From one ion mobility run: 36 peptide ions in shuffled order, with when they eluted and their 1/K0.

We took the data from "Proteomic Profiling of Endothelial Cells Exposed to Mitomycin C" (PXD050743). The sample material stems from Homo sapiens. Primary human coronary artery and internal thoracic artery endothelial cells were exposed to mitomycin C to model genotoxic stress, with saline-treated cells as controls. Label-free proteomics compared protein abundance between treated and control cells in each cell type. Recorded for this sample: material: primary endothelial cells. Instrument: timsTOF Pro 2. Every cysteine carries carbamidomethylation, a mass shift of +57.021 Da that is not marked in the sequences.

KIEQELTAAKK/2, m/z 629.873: 8.6 min, 1/K0 0.917
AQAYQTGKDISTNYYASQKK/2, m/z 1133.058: 13.2 min, 1/K0 1.203
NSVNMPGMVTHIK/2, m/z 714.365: 25.2 min, 1/K0 0.991
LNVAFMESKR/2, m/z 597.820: 24.0 min, 1/K0 0.946
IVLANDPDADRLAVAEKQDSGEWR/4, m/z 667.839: 31.5 min, 1/K0 0.889
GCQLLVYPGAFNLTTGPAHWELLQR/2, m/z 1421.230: 59.8 min, 1/K0 1.510
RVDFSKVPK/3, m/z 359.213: 12.4 min, 1/K0 0.726
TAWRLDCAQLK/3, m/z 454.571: 25.6 min, 1/K0 0.724
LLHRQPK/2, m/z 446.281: 5.2 min, 1/K0 0.794
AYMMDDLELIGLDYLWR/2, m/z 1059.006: 63.6 min, 1/K0 1.164
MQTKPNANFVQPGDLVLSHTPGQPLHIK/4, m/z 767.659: 40.6 min, 1/K0 0.981
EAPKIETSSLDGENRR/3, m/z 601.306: 12.9 min, 1/K0 0.859
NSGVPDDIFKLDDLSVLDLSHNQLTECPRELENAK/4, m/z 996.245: 57.4 min, 1/K0 1.101
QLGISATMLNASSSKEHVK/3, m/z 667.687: 25.5 min, 1/K0 0.907
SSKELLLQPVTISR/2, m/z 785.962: 34.0 min, 1/K0 1.015
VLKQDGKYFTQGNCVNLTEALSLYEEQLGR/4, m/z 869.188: 54.8 min, 1/K0 1.054
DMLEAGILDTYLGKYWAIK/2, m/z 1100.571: 61.6 min, 1/K0 1.308
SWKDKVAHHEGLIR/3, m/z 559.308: 13.6 min, 1/K0 0.844
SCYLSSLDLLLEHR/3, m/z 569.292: 53.5 min, 1/K0 0.836
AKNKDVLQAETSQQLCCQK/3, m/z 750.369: 13.6 min, 1/K0 0.889
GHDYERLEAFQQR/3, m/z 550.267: 16.9 min, 1/K0 0.823
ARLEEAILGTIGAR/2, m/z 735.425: 41.2 min, 1/K0 0.993
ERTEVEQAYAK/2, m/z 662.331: 8.3 min, 1/K0 0.941
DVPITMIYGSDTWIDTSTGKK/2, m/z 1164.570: 51.5 min, 1/K0 1.369
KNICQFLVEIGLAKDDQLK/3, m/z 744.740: 52.4 min, 1/K0 0.980
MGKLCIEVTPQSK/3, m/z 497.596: 23.5 min, 1/K0 0.749
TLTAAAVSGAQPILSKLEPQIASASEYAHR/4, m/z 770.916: 53.4 min, 1/K0 1.023
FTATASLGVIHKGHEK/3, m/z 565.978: 15.8 min, 1/K0 0.842
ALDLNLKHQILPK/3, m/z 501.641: 31.3 min, 1/K0 0.759
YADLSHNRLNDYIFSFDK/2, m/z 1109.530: 45.6 min, 1/K0 1.198
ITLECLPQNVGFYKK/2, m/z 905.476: 39.7 min, 1/K0 1.129
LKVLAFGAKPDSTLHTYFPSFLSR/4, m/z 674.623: 52.9 min, 1/K0 0.986
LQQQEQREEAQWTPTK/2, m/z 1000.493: 13.5 min, 1/K0 1.113
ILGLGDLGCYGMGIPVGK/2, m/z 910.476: 58.3 min, 1/K0 1.098
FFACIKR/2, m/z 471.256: 17.5 min, 1/K0 0.814
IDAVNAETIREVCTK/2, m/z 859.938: 23.4 min, 1/K0 1.116